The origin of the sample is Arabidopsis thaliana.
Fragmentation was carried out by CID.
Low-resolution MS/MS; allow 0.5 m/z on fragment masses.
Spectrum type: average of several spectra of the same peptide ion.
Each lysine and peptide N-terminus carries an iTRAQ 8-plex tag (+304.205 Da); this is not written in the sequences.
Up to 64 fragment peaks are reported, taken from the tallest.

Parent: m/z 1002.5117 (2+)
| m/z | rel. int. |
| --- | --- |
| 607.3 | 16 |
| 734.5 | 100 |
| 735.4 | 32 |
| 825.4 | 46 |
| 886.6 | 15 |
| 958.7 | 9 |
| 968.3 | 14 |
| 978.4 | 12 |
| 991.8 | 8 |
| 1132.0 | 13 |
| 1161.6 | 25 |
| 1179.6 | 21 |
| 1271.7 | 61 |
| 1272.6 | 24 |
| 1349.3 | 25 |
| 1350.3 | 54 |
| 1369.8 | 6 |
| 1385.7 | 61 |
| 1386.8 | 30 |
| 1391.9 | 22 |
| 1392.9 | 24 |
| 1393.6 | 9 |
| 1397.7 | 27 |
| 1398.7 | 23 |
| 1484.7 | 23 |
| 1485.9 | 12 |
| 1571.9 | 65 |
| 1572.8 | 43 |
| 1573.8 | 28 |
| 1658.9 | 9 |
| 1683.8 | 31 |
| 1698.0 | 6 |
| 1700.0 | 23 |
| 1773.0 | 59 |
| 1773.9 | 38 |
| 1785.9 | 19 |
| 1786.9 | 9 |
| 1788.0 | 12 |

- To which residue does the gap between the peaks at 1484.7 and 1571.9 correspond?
  Between the peaks lies a gap of 87.2, matching serine (S), for which the residue mass is 87.0.

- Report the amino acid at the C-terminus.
  Arginine, R.

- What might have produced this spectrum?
  QSVDMNSIAFLFDGR (0.99)

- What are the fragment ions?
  [(607.3, "y(5)"), (825.4, "y(7)"), (1385.7, "y(12)"), (1484.7, "y(13)"), (1571.9, "y(14)"), (734.5, "b(4)"), (1179.6, "b(8)"), (1397.7, "b(10)"), (1773.0, "b(13)"), (1161.6, "b(8)-H2O"), (1369.8, "a(10)"), (735.4, "b(4) isotope"), (1386.8, "y(12) isotope"), (1398.7, "b(10) isotope"), (1485.9, "y(13) isotope"), (1572.8, "y(14) isotope"), (1773.9, "b(13) isotope")]

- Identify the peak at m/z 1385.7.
  m/z 1385.7 is identified as y(12), representing the last 12 residues (DMNSIAFLFDGR), charge 1+.

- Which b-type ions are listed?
  b4, b8, b10 and b13.